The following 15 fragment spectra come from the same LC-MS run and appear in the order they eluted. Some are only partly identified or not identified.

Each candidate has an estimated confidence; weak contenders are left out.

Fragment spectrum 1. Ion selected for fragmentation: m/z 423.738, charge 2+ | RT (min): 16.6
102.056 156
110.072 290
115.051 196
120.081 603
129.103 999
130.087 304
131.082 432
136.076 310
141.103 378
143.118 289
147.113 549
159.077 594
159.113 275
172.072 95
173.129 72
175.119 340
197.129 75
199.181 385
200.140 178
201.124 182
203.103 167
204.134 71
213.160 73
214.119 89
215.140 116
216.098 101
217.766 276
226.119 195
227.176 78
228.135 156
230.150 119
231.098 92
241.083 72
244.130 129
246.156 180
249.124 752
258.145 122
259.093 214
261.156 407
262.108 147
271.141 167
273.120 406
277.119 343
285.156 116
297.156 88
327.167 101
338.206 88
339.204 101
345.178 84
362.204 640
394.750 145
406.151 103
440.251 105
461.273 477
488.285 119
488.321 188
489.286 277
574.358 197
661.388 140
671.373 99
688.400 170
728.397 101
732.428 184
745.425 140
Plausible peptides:
* TGNLVTNK, 99%
PTMs: none; Matched intensity: 39%; Organism: Homo sapiens
Peaks accounted for:
129.103: y1-18
130.087: y1-17
131.082: a2
147.113: y1
159.077: b2
244.130: y2-17
261.156: y2
273.120: b3
285.156: internal-GNL
345.178: y3-17
362.204: y3
461.273: y4
574.358: y5
671.373: y6-17
688.400: y6
728.397: y7-17
745.425: y7

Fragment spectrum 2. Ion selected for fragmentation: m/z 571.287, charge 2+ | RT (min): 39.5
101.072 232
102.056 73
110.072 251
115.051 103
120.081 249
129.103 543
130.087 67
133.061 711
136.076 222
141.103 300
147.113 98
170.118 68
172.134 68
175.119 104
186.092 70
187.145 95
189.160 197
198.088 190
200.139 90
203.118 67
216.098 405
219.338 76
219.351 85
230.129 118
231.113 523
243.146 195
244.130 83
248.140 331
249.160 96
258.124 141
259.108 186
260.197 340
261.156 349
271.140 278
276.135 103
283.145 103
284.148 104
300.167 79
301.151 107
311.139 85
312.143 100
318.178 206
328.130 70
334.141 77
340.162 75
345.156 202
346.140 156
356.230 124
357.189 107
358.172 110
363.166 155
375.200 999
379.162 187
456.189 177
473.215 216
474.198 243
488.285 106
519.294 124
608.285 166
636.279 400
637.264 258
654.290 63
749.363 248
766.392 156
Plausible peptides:
* QFSQYIK[GG]N, 99%
PTMs: a diglycine remnant of ubiquitin on K7; Matched intensity: 53%; Organism: Homo sapiens
Peaks accounted for:
101.072: a1
115.051: y1-18
120.081: F immonium
133.061: y1
136.076: Y immonium
198.088: internal-SQ-18
216.098: internal-SQ
248.140: a2
258.124: b2-18
259.108: b2-17
276.135: b2
345.156: b3-18
346.140: b3-17
356.230: internal-IK[GG]
357.189: y2-18
358.172: y2-17
363.166: b3
375.200: y2
379.162: internal-SQY
473.215: b4-18
474.198: b4-17
488.285: y3
519.294: internal-YIK[GG]
636.279: b5-18
637.264: b5-17
654.290: b5
749.363: b6-18

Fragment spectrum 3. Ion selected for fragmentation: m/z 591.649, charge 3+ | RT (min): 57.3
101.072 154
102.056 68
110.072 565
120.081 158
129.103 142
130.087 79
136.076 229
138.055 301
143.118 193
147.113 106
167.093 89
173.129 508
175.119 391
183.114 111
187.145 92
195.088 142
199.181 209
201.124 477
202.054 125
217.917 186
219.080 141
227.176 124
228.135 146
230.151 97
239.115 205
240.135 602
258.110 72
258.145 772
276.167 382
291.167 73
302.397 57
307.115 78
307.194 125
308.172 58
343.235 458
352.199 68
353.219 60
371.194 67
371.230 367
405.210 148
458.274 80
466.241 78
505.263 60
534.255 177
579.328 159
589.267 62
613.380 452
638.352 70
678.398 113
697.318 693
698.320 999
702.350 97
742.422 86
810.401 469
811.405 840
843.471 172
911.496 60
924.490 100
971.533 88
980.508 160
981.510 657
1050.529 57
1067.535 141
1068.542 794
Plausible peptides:
* AM[Oxidation]LDAALVQTEPVK[GG]R as its M+1 isotope, 80%
* AM[Oxidation]LDAALVQ[Deamidated]TEPVK[GG]R, 5%
Organism: Homo sapiens
Peaks accounted for for the first candidate:
101.072: Q immonium
102.056: E immonium
175.119: y1
219.080: b2
307.194: y4^2+
589.267: b6
613.380: y4
638.352: b7-64
702.350: b7
742.422: y5
843.471: y6
971.533: y7

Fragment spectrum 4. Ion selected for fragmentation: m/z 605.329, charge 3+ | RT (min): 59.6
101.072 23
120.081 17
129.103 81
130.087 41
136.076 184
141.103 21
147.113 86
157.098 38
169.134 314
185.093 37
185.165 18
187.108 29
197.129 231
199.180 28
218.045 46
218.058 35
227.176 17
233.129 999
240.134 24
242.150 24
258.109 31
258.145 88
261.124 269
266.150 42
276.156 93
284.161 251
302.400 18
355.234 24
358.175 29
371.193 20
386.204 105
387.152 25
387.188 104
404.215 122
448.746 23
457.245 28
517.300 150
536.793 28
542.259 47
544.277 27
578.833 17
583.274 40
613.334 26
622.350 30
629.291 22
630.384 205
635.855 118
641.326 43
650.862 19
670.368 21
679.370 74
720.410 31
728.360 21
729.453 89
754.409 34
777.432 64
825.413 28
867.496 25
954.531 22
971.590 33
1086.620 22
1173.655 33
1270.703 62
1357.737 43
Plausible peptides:
* PYPVSPSDK[GG]VLIQEK, 99%
PTMs: a diglycine remnant of ubiquitin on K9; Matched intensity: 91%; Organism: Homo sapiens
Peaks accounted for:
101.072: Q immonium
129.103: y1-18
130.087: y1-17
136.076: Y immonium
147.113: y1
157.098: internal-SP-28
169.134: internal-PV-28
185.093: internal-SP
187.108: internal-VS
197.129: internal-PV
199.180: internal-LI-28
227.176: internal-LI
233.129: a2
242.150: internal-IQ
258.109: internal-QE
258.145: y2-18
261.124: b2
266.150: internal-PVS-18
276.156: y2
284.161: internal-PVS
355.234: internal-LIQ
358.175: b3
371.193: internal-IQE
386.204: y3-18
387.152: internal-SPSD
387.188: y3-17
404.215: y3
457.245: b4
517.300: y4
542.259: internal-PSDK[GG]
544.277: b5
583.274: internal-PVSPSD
613.334: a6
630.384: y5
635.855: y10^2+
641.326: b6
670.368: y11-18^2+
679.370: y11^2+
728.360: b7
729.453: y6
754.409: internal-PSDK[GG]VL
777.432: y13^2+
971.590: y7
1086.620: y8
1173.655: y9
1270.703: y10
1357.737: y11

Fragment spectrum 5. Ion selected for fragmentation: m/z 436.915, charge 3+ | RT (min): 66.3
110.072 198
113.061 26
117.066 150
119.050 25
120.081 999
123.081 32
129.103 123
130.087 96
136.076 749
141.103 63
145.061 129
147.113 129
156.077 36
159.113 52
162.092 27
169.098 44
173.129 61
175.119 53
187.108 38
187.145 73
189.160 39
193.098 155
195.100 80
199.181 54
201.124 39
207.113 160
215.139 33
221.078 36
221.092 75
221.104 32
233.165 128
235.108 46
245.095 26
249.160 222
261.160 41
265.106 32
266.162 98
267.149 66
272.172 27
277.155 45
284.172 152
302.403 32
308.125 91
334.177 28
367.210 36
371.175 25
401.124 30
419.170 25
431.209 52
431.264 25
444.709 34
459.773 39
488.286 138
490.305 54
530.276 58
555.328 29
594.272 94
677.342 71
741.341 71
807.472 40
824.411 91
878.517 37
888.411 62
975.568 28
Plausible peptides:
* VSFPAGK[GG]FTIK, 75%
* something else, 25%
Peaks accounted for:
120.081: F immonium
129.103: y1-18
130.087: y1-17
147.113: y1
159.113: a2
169.098: b2-18
187.108: b2
334.177: b3
367.210: y5-17^2+
488.286: y8^2+
490.305: y4-18
807.472: y6
878.517: y7
975.568: y8

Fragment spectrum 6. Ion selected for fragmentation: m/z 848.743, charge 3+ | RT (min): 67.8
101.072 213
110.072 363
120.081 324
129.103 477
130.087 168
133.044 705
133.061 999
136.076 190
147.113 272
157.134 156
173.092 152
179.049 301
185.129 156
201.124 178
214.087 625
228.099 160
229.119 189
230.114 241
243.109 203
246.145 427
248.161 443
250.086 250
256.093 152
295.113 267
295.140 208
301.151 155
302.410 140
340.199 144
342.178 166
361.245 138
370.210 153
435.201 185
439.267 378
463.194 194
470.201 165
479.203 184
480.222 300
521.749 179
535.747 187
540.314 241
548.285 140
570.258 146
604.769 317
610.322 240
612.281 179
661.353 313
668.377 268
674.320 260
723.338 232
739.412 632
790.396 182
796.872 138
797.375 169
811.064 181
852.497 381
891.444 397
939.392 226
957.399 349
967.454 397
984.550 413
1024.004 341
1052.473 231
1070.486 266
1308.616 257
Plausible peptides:
* IM[Oxidation]DHVEESLC[Carbamidomethyl]SAATPK[GG]VTQALN, 85%
* something else, 15%
PTMs: oxidation on M2, carbamidomethylation on C10 and a diglycine remnant of ubiquitin on K16; Matched intensity: 41%; Organism: Homo sapiens
Peaks accounted for:
101.072: Q immonium
110.072: H immonium
133.044: C(cam) immonium
133.061: y1
229.119: y2-17
230.114: internal-SAA
246.145: y2
301.151: internal-TQA
439.267: internal-PK[GG]V
470.201: b8-18^2+
479.203: b8^2+
535.747: b9^2+
540.314: internal-TPK[GG]V
548.285: b5-64
612.281: b5
668.377: internal-PK[GG]VTQ
739.412: internal-PK[GG]VTQA
939.392: b8-18
957.399: b8
984.550: y8
1052.473: b9-18
1070.486: b9

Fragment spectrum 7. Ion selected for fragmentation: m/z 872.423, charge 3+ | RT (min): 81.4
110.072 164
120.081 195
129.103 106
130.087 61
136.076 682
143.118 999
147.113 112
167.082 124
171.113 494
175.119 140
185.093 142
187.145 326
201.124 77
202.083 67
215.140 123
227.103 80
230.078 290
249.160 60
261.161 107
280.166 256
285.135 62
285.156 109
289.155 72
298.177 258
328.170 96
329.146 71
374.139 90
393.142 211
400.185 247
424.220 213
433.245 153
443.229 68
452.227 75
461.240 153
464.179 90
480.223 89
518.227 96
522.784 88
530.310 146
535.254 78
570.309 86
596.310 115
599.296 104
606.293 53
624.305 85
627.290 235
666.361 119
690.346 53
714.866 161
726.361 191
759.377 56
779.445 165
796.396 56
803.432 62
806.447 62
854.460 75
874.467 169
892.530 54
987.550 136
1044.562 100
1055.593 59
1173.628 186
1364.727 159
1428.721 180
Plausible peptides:
* AVNDYPSLYYPEM[Oxidation]YILK[GG]GGYK as its M+1 isotope, 98%
PTMs: oxidation on M13 and a diglycine remnant of ubiquitin on K17; Matched intensity: 52%; Organism: Homo sapiens
Peaks accounted for:
129.103: y1-18
130.087: y1-17
136.076: Y immonium
143.118: a2
147.113: y1
171.113: b2
280.166: internal-PSL-18
285.156: b3
298.177: internal-PSL
329.146: internal-VND
374.139: internal-PEM[Oxidation]
393.142: internal-NDY
400.185: b4
424.220: y4
461.240: internal-YPSL
624.305: internal-PSLYY
666.361: y5
714.866: y11^2+
779.445: y6
796.396: y12^2+
892.530: y7
1055.593: y8
1364.727: y11-64
1428.721: y11

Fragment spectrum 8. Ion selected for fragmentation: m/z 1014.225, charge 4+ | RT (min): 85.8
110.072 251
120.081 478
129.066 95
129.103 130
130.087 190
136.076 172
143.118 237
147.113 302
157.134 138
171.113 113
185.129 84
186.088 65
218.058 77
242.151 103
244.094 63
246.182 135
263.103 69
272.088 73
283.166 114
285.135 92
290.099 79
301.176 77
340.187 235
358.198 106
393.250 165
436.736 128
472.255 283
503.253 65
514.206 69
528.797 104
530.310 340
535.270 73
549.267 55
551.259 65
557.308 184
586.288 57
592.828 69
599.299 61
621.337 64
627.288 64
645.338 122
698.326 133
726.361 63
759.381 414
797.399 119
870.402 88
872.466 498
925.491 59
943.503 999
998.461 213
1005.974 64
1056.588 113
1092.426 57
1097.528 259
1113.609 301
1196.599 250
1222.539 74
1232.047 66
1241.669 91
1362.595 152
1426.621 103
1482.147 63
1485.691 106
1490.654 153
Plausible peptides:
* QNFEVAFSSAETHADC[Carbamidomethyl]PQLLDTEDM[Oxidation]VRLREPDWK as its M+3 isotope, 40%
* QN[Deamidated]FEVAFSSAETHADC[Carbamidomethyl]PQLLDTEDM[Oxidation]VRLREPDWK as its M+2 isotope, 15%
* something else, 45%
Peaks accounted for for the first candidate:
110.072: H immonium
120.081: F immonium
129.103: y1-18
130.087: y1-17
147.113: y1
472.255: y7^2+
925.491: y7-18
943.503: y7
1222.539: b22-18^2+
1485.691: y24^2+

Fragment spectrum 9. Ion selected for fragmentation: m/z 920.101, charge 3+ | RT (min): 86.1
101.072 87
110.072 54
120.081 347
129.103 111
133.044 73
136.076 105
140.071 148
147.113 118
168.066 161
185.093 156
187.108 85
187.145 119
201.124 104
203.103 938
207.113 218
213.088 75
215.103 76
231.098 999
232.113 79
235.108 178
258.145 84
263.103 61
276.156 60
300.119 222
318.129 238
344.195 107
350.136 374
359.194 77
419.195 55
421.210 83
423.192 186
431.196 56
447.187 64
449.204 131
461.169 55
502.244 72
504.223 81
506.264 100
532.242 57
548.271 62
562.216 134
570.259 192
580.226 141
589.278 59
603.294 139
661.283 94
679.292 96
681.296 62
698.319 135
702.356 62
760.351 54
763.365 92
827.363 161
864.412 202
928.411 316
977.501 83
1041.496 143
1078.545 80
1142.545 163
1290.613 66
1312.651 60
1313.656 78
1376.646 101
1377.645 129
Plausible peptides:
* TESFDVVTK[GG]C[Carbamidomethyl]VSFTLTEQFM[Oxidation]EK as its M+2 isotope, 99%
PTMs: a diglycine remnant of ubiquitin on K9, carbamidomethylation on C10 and oxidation on M20; Matched intensity: 86%; Organism: Homo sapiens
Peaks accounted for:
101.072: Q immonium
120.081: F immonium
129.103: y1-18
133.044: C(cam) immonium
147.113: y1
187.108: internal-VS
201.124: internal-VT
203.103: a2
207.113: internal-SF-28
213.088: b2-18
215.103: internal-DV
231.098: b2
235.108: internal-SF
258.145: y2-18
263.103: internal-FD
276.156: y2
300.119: b3-18
318.129: b3
344.195: internal-TK[GG]
350.136: internal-SFD
359.194: y3-64
423.192: y3
447.187: b4-18
449.204: internal-SFDV
502.244: internal-K[GG]C[Carbamidomethyl]V
504.223: internal-TK[GG]C[Carbamidomethyl]
506.264: y4-64
562.216: b5-18
570.259: y4
580.226: b5
589.278: internal-K[GG]C[Carbamidomethyl]VS
603.294: internal-VTK[GG]C[Carbamidomethyl]
661.283: b6-18
679.292: b6
681.296: y5-17
698.319: y5
760.351: b7-18
763.365: y6-64
827.363: y6
864.412: y7-64
928.411: y7
977.501: y8-64
1041.496: y8
1078.545: y9-64
1142.545: y9
1312.651: y11-64
1313.656: y11-64 iso1
1376.646: y11
1377.645: y11 iso1

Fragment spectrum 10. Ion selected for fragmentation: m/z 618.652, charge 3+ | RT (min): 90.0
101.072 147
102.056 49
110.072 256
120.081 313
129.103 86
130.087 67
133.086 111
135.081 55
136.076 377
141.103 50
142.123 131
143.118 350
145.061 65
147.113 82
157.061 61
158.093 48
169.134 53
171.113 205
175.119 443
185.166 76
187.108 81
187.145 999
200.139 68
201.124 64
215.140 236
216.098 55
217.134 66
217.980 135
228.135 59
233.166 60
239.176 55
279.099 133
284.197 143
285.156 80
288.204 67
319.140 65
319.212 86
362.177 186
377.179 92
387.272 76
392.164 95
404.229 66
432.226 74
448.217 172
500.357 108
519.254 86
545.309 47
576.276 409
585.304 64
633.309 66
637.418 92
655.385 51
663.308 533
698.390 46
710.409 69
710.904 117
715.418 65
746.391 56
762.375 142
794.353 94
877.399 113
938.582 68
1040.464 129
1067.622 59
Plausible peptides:
* GIIFGNIVYDVSGAASDR, 99%
PTMs: none; Matched intensity: 51%; Organism: Homo sapiens
Peaks accounted for:
120.081: F immonium
136.076: Y immonium
143.118: a2
145.061: internal-SG
158.093: y1-17
171.113: b2
175.119: y1
187.108: internal-VS
200.139: internal-NI-28
216.098: y4-17^2+
228.135: internal-NI
279.099: internal-YD
284.197: b3
285.156: internal-GNI
319.140: internal-FGN
377.179: y3
432.226: internal-IFGN
448.217: y4
519.254: y5
576.276: y6
585.304: b6-17
663.308: y7
698.390: b7-17
715.418: b7
762.375: y8
877.399: y9
1040.464: y10

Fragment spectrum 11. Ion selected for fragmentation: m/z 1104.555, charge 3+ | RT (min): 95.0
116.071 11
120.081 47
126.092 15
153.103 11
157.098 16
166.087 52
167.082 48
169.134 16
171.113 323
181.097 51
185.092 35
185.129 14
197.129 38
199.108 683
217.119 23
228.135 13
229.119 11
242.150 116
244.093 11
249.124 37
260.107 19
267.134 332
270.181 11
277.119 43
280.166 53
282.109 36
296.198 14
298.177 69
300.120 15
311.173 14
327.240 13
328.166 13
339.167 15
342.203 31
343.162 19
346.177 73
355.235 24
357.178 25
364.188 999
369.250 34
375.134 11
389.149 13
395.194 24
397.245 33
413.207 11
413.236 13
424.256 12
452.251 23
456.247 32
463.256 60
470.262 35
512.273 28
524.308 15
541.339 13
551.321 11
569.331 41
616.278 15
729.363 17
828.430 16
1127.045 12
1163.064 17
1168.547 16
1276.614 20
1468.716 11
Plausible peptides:
* GALLDVC[Carbamidomethyl]VEQGK[GG]SC[Carbamidomethyl]HSVGQLALDPSLVPTF, 90%
PTMs: carbamidomethylation on C7, a diglycine remnant of ubiquitin on K12 and carbamidomethylation on C14; Matched intensity: 89%; Organism: Homo sapiens
Peaks accounted for:
120.081: F immonium
157.098: internal-VG
166.087: y1
167.082: internal-PS-18
169.134: internal-VP-28
171.113: internal-PT-28
181.097: internal-PT-18
185.092: internal-PS
185.129: internal-AL
197.129: internal-VP
199.108: internal-PT
229.119: internal-LD
242.150: b3
249.124: y2-18
260.107: internal-VC[Carbamidomethyl]
267.134: y2
280.166: internal-PSL-18
282.109: internal-DPS-18
298.177: internal-PSL
300.120: internal-DPS
327.240: a4
339.167: internal-VEQ-18
342.203: internal-LLD
346.177: y3-18
355.235: b4
357.178: internal-VEQ
364.188: y3
375.134: internal-DVC[Carbamidomethyl]
389.149: internal-C[Carbamidomethyl]VE
397.245: internal-PSLV
413.207: internal-LDPS
452.251: b5-18
463.256: y4
470.262: b5
541.339: a6
551.321: b6-18
569.331: b6
729.363: b7
828.430: b8
1127.045: b20^2+
1276.614: b23^2+

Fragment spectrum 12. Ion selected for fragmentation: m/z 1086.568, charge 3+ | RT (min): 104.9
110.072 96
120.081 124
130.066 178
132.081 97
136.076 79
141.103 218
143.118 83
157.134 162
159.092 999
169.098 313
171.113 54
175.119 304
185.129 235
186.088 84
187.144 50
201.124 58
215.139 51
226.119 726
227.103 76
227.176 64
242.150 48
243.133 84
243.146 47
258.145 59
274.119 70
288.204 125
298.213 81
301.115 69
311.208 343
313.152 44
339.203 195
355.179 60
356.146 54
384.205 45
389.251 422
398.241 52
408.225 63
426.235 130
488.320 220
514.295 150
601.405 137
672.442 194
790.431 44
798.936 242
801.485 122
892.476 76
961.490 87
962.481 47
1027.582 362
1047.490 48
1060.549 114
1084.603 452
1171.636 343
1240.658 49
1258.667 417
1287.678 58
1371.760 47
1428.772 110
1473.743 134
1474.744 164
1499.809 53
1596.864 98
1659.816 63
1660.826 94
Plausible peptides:
* ALLESYFHVLNADWPAGLSSGPEEALVTLR as its M+2 isotope, 99%
PTMs: none; Matched intensity: 87%; Organism: Homo sapiens
Peaks accounted for:
110.072: H immonium
120.081: F immonium
136.076: Y immonium
141.103: internal-PA-28
143.118: internal-GL-28
157.134: a2
159.092: W immonium
169.098: internal-PA
171.113: internal-GL
175.119: y1
185.129: b2
186.088: internal-NA
187.144: internal-TL-28
201.124: internal-LS
215.139: internal-TL
226.119: internal-PAG
227.103: internal-PE
227.176: internal-LL
242.150: internal-AGL
243.133: internal-LE
258.145: internal-GLS
288.204: y2
298.213: b3
301.115: internal-NAD
339.203: internal-PAGL
355.179: internal-WPA
356.146: internal-PEE
384.205: internal-FHV
389.251: y3
398.241: internal-VLNA
426.235: internal-PAGLS
488.320: y4
601.405: y5
672.442: y6
798.936: y16^2+
801.485: y7
1027.582: y9
1060.549: b9
1084.603: y10
1171.636: y11
1240.658: y12-18
1258.667: y12
1287.678: b11
1371.760: y13
1428.772: y14
1473.743: b13
1474.744: b13 iso1
1499.809: y15
1596.864: y16
1659.816: b14
1660.826: b14 iso1

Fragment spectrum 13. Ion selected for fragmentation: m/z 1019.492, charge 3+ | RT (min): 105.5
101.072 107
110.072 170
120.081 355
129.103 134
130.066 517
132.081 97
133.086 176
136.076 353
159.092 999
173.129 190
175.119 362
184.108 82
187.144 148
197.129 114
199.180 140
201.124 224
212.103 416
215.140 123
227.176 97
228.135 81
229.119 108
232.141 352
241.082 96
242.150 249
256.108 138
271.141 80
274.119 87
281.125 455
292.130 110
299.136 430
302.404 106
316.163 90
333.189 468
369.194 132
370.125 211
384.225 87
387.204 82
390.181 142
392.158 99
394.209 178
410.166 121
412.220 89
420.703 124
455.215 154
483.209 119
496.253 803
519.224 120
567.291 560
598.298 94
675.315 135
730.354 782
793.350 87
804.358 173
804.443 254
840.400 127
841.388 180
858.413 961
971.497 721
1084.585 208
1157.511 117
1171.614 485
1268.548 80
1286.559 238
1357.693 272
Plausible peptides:
* Q[Deamidated]EEIK[GG]MEGVEPNSLWSLIQYAYTGR, 45%
* QEEIK[GG]MEGVEPN[Deamidated]SLWSLIQYAYTGR, 40%
* something else, 15%
Organism: Homo sapiens
Peaks accounted for for the first candidate:
101.072: Q immonium
136.076: Y immonium
159.092: W immonium
173.129: internal-SL-28
175.119: y1
184.108: internal-PN-28
199.180: internal-LI-28
201.124: internal-SL
212.103: internal-PN
227.176: internal-LI
229.119: internal-VE
232.141: y2
241.082: b2-18
242.150: internal-IQ
256.108: internal-WS-18
274.119: internal-WS
281.125: internal-PNS-18
292.130: internal-QY
299.136: internal-PNS
316.163: y3-17
333.189: y3
369.194: internal-SLW-18
370.125: b3-18
387.204: internal-SLW
412.220: internal-PNSL
420.703: y7-18^2+
483.209: b4-18
496.253: y4
567.291: y5
598.298: internal-PNSLW
730.354: y6
840.400: y7-18
841.388: y7-17
858.413: y7
971.497: y8
1084.585: y9
1171.614: y10
1357.693: y11

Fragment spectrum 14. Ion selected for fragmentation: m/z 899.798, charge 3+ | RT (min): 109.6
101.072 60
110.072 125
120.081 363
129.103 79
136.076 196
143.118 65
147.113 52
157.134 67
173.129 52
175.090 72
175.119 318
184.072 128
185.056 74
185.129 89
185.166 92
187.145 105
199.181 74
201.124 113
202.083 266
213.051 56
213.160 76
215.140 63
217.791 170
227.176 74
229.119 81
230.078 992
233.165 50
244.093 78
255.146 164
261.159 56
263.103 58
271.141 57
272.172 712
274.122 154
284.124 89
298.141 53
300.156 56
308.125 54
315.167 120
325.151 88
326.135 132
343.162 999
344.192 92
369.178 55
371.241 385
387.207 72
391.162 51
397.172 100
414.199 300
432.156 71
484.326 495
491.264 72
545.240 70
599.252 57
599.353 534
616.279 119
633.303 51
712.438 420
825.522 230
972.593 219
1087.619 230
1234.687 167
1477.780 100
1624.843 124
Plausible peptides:
* NDIAMAITK[GG]FDQFDFLIDIVPR as its M+1 isotope, 99%
PTMs: a diglycine remnant of ubiquitin on K9; Matched intensity: 87%; Organism: Homo sapiens
Peaks accounted for:
101.072: Q immonium
120.081: F immonium
157.134: internal-IA-28
175.119: y1
185.129: internal-IA
185.166: internal-IV-28
187.145: internal-IT-28
199.181: internal-LI-28
201.124: internal-DI-28
202.083: a2
213.051: b2-17
213.160: internal-IV
215.140: internal-IT
227.176: internal-LI
229.119: internal-DI
230.078: b2
233.165: internal-FL-28
244.093: internal-DQ
255.146: y2-17
261.159: internal-FL
263.103: internal-FD
272.172: y2
274.122: internal-AMA
300.156: internal-DIA
315.167: a3
325.151: b3-18
326.135: b3-17
343.162: b3
344.192: internal-TK[GG]
371.241: y3
387.207: internal-IAMA
391.162: internal-FDQ
397.172: b4-17
414.199: b4
484.326: y4
491.264: internal-TK[GG]F
545.240: b5
599.252: b6-17
599.353: y5
616.279: b6
633.303: internal-K[GG]FDQ
712.438: y6
825.522: y7
972.593: y8
1087.619: y9
1234.687: y10
1477.780: y12
1624.843: y13

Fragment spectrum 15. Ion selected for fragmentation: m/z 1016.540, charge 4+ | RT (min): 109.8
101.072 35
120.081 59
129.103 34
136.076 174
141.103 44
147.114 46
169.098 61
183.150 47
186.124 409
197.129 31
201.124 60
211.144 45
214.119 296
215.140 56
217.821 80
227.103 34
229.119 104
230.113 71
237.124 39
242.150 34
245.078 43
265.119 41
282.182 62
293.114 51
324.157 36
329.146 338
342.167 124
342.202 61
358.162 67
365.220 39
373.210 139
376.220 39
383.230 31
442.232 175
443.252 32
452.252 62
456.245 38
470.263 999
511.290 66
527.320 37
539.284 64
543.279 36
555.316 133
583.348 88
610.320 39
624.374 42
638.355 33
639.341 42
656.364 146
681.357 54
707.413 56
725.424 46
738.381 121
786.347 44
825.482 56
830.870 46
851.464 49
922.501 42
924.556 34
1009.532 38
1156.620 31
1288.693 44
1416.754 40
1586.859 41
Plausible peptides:
* NVDLLTPLATQLTYEGLIDEIYGIQNSYVK[GG]LPPEK as its M+1 isotope, 85%
* something else, 15%
PTMs: a diglycine remnant of ubiquitin on K30; Matched intensity: 79%; Organism: Homo sapiens
Peaks accounted for:
101.072: Q immonium
129.103: y1-18
136.076: Y immonium
147.114: y1
183.150: internal-PL-28
186.124: a2
197.129: internal-LT-18
201.124: internal-DL-28
211.144: internal-PL
214.119: b2
215.140: internal-LT
227.103: internal-PE
229.119: internal-DL
230.113: internal-TQ
237.124: internal-TY-28
242.150: internal-QL
245.078: internal-DE
265.119: internal-TY
282.182: internal-PLA
293.114: internal-YE
324.157: internal-PPE
329.146: b3
342.202: internal-DLL
358.162: internal-IDE
373.210: y3
383.230: internal-TPLA
442.232: b4
443.252: internal-DLLT
452.252: y4-18
470.263: y4
511.290: internal-PLATQ
527.320: a5
555.316: b5
583.348: y5
624.374: internal-PLATQL
638.355: b6-18
639.341: b6-17
656.364: b6
825.482: y6
924.556: y7
1288.693: y10
1416.754: y11
1586.859: y13

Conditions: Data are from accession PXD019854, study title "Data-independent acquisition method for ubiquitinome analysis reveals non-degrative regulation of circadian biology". In terms of species, the sample is from Homo sapiens. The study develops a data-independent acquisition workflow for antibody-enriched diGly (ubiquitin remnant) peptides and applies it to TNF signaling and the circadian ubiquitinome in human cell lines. Sample conditions: strain: U2OS; material: cells; treatment: MG132 (proteasome inhibitor); dose: 10 µM; time: 4 h; medium: DMEM with 10% fetal bovine serum; extract: diGly (K-ε-GG) antibody enrichment; fraction: pool P2. Digest: trypsin. Acquisition: HCD on Q Exactive.